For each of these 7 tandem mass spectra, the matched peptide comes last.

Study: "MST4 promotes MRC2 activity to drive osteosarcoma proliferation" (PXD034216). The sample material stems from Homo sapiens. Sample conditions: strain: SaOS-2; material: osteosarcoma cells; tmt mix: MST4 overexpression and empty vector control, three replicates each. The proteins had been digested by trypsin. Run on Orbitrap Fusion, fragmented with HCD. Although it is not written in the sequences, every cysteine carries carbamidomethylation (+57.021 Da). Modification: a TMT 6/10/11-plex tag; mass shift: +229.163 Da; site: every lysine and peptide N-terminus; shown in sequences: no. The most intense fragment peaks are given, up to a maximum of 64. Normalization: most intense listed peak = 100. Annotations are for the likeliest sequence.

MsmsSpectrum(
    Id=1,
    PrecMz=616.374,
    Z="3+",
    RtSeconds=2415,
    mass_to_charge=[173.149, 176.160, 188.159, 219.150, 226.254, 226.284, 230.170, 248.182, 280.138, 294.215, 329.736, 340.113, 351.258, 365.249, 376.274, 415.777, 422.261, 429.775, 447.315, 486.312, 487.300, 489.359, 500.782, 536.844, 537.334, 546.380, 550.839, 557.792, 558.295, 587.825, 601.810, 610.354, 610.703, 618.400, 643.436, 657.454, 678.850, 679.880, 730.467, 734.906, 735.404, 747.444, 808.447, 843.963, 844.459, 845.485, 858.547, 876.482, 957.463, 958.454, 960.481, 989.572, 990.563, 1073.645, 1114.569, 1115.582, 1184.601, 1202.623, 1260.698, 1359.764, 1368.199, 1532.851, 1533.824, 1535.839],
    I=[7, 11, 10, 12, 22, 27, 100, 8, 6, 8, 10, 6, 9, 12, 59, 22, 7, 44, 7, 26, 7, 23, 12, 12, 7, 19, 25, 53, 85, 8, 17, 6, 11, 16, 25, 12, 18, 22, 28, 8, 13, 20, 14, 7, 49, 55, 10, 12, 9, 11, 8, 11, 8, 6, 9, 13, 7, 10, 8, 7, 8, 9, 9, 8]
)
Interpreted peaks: 376.274 = y1+ +K; 489.359 = y2+ +L; 618.400 = y3+ +E; 747.444 = y4+ +E; 876.482 = y5+ +E; 989.572 = y6+ +L; 1260.698 = y9+ +AAE; 294.215 = b1++ +K; 329.736 = b2++ +A; 365.249 = b3++ +A; 858.547 = b4+ +E; 429.775 = b4++; 486.312 = b5++ +L; 550.839 = b6++ +E; 679.880 = b8++ +EE; 610.703 = p-NH3+++; 230.170 = intact tag
Possible sequences:
* KAAELEEELK (99%)
Calculated monoisotopic mass: 1846.1020 Da | Bonds covered: 9 of 9 | Order taken from the database: none

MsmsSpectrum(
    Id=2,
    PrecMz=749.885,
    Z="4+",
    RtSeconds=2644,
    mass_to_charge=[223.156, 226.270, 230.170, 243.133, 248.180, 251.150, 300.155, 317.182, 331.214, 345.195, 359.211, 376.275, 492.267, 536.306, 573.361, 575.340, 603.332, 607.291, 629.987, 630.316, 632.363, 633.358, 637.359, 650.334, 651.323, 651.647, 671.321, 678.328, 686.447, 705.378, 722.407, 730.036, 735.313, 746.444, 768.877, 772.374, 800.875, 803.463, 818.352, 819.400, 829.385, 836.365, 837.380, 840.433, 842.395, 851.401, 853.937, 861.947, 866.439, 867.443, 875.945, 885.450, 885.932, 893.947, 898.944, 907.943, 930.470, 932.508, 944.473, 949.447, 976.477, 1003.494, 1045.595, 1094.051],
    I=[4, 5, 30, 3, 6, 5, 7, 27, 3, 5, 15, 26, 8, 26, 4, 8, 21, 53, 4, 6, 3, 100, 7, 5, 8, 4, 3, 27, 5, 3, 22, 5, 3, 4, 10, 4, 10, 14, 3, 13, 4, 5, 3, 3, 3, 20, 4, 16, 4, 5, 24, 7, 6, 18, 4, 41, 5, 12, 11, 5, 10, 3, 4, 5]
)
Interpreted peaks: 376.275 = y1+ +K; 536.306 = y2+ +C; 633.358 = y3+ +P; 317.182 = y3++; 746.444 = y4+ +L; 803.463 = y5+ +G; 932.508 = y6+ +E; 1045.595 = y7+ +L; 345.195 = b1+ +D; 735.313 = b4+ +M[Oxidation]NE; 836.365 = b5+ +T; 949.447 = b6+ +L; 800.875 = b12++; 851.401 = b13++ +T; 907.943 = b14++ +I; 976.477 = b15++ +H; 651.323 = b15+++; 671.321 = b4-CH4SO+; 818.352 = b5-H2O+; 885.450 = b6-CH4SO+; 842.395 = b13-H2O++; 898.944 = b14-H2O++; 223.156 = int(IH-CO); 243.133 = int(LE); 251.150 = int(IH); 300.155 = int(LEG); 230.170 = intact tag
Possible sequences:
* DM[Oxidation]NETLPGERPDTIHLEGLPCK (99%)
Calculated monoisotopic mass: 2995.5149 Da | Bonds covered: 14 of 21 | Order taken from the database: M2-E4, P7-D12

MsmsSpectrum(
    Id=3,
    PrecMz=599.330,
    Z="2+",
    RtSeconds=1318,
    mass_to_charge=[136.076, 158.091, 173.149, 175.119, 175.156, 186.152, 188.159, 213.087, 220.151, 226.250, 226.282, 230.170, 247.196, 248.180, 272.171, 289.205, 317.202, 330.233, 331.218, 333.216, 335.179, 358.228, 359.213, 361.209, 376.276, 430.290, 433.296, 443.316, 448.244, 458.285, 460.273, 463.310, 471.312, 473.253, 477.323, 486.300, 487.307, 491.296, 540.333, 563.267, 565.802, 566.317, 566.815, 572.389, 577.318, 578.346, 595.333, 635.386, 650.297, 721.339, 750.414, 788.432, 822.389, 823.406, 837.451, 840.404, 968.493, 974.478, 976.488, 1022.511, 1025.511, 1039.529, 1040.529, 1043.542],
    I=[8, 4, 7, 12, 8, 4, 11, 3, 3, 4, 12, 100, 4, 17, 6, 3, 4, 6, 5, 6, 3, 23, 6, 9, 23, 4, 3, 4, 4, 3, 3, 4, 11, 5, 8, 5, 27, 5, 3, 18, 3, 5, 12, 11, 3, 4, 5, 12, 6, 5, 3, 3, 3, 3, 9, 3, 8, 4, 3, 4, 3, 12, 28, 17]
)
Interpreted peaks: 376.276 = y1+ +K; 477.323 = y2+ +T; 635.386 = y4+ +SA; 750.414 = y5+ +D; 837.451 = y6+ +S; 361.209 = b1+ +M; 448.244 = b2+ +S; 563.267 = b3+ +D; 650.297 = b4+ +S; 721.339 = b5+ +A; 822.389 = b6+ +T; 333.216 = a1+; 230.170 = intact tag
Possible sequences:
* MSDSATK (99%)
Calculated monoisotopic mass: 1196.6477 Da | Bonds covered: 6 of 6 | Order taken from the database: none

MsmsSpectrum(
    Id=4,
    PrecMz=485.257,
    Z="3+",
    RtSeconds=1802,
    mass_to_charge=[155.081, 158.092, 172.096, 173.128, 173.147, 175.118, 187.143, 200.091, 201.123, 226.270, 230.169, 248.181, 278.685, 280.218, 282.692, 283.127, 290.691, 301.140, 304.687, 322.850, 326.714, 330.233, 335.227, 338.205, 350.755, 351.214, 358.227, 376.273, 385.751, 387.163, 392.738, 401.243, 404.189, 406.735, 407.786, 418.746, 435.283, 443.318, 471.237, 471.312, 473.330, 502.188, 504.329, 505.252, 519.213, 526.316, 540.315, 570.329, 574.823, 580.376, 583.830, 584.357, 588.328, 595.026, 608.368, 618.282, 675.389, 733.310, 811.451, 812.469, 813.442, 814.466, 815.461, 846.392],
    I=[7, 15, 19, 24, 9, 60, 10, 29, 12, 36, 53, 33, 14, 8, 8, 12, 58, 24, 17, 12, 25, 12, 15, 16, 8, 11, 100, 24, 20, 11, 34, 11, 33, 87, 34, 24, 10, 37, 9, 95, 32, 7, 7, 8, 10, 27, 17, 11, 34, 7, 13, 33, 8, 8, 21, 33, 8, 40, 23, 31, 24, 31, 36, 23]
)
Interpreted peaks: 175.118 = y1+ +R; 404.189 = y3+ +ND; 519.213 = y4+ +D; 618.282 = y5+ +V; 733.310 = y6+ +D; 846.392 = y7+ +L; 358.227 = b1+ +Q; 471.312 = b2+ +I; 608.368 = b3+ +H; 304.687 = b3++; 418.746 = b5++ +LD; 158.092 = y1-NH3+; 387.163 = y3-NH3+; 502.188 = y4-NH3+; 330.233 = a1+; 443.318 = a2+; 580.376 = a3+; 230.169 = intact tag
Possible sequences:
* QIHLDVDNDR (99%)
Calculated monoisotopic mass: 1452.7524 Da | Bonds covered: 8 of 9 | Order taken from the database: N8-D9

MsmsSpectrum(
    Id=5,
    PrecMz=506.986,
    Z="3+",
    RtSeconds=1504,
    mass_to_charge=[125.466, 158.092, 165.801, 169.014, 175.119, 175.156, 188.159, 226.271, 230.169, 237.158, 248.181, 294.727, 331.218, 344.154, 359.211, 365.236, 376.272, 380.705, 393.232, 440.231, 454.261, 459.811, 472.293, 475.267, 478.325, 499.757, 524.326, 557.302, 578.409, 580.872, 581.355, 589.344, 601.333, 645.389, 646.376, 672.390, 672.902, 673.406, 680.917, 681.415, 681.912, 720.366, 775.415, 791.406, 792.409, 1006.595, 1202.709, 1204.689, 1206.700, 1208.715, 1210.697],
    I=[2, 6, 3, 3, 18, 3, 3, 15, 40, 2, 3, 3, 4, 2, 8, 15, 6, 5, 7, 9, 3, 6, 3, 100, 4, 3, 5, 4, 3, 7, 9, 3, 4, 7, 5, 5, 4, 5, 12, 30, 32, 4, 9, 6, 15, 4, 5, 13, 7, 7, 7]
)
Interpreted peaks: 376.272 = y1+ +K; 459.811 = y4++ +ANK; 524.326 = y5++ +E; 580.872 = y6++ +L; 359.211 = b1+ +E; 472.293 = b2+ +L; 601.333 = b3+ +E; 331.218 = a1+; 230.169 = intact tag
Possible sequences:
* ELEANKK (90%)
Calculated monoisotopic mass: 1517.9386 Da | Bonds covered: 4 of 6 | Order taken from the database: A4-K6

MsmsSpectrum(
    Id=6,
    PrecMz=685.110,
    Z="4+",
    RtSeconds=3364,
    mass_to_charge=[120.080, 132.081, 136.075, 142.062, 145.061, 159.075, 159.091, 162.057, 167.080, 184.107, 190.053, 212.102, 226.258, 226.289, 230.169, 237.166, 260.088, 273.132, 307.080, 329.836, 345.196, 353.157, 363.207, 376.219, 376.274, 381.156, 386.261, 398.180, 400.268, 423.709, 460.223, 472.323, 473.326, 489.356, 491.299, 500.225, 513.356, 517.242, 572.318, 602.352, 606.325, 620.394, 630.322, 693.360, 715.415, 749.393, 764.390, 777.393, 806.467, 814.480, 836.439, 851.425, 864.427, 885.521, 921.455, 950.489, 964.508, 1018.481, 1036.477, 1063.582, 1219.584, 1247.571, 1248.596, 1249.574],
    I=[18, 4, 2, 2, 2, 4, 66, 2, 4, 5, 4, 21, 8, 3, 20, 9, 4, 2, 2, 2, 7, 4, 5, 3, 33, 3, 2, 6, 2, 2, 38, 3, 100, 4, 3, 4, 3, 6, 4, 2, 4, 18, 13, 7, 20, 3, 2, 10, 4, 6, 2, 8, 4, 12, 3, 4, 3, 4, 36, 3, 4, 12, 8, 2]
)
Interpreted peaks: 376.274 = y1+ +K; 491.299 = y2+ +D; 606.325 = y3+ +D; 693.360 = y4+ +S; 764.390 = y5+ +A; 851.425 = y6+ +S; 950.489 = y7+ +V; 1063.582 = y8+ +L; 400.268 = b2+ +LG; 513.356 = b3+ +I; 715.415 = b5+ +SD; 814.480 = b6+ +V; 885.521 = b7+ +A; 159.091 = immonium W; 230.169 = intact tag
Possible sequences:
* LGISDVAWSSDSNLLVSASDDK (99%)
Calculated monoisotopic mass: 2736.4223 Da | Bonds covered: 13 of 21 | Order taken from the database: L1-G2, S4-D5, W8-L14

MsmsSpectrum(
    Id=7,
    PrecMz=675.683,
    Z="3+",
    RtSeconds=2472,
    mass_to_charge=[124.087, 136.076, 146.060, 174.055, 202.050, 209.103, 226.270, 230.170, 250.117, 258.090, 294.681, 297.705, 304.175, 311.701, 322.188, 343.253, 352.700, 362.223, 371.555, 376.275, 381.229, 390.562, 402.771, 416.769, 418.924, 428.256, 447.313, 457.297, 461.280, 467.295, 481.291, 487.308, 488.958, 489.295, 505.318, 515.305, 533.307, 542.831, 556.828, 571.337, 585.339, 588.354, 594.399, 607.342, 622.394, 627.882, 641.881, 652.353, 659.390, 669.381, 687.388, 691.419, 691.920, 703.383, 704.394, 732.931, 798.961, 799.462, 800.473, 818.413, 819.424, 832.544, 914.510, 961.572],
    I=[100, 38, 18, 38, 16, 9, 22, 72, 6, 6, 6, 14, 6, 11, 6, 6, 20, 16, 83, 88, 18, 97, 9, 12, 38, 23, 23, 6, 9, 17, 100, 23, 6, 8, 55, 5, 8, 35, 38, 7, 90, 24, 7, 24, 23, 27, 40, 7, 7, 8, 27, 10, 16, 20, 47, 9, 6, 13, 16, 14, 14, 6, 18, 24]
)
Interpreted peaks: 376.275 = y1+ +K; 447.313 = y2+ +A; 607.342 = y3+ +C; 304.175 = y3++; 704.394 = y4+ +P; 352.700 = y4++; 819.424 = y5+ +D; 343.253 = b1+ +I; 457.297 = b2+ +N; 687.388 = b4+ +ET; 800.473 = b5+ +I; 914.510 = b6+ +N; 669.381 = b4-H2O+; 659.390 = a4+; 136.076 = immonium Y; 230.170 = intact tag
Possible sequences:
* INETINYEDPCAK (99%)
Calculated monoisotopic mass: 2024.0290 Da | Bonds covered: 10 of 12 | Order taken from the database: E3-T4, Y7-E8